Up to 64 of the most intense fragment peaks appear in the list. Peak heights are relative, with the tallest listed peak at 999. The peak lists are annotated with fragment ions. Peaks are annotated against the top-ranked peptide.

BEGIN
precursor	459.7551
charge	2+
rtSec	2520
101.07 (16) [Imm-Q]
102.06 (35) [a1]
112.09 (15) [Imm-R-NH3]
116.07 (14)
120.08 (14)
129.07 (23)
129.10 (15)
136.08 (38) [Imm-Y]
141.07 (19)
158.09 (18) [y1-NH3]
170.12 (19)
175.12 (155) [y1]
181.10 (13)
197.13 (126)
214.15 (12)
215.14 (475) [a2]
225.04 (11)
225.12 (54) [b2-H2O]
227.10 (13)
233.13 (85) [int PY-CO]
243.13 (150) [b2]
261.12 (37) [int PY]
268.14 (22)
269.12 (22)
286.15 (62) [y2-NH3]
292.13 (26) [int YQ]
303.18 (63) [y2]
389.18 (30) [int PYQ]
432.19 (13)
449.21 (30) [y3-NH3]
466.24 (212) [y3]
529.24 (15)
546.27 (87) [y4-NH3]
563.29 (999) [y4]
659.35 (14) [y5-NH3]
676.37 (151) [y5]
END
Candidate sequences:
* ELLPYQR [0.99]
Modifications: none
Precursor mass error: -1.5 ppm
Matched intensity: 89%
Bonds covered: 5 of 6
Protein: AMP-dependent synthetase/ligase domain-containing protein (HMPREF9195_02196, A0AA87NNZ4)
Location: 548-554

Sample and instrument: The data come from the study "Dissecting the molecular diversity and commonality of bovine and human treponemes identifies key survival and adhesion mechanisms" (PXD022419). Sample details: material: cell pellet. The protease used was trypsin. The spectra were recorded on Q Exactive.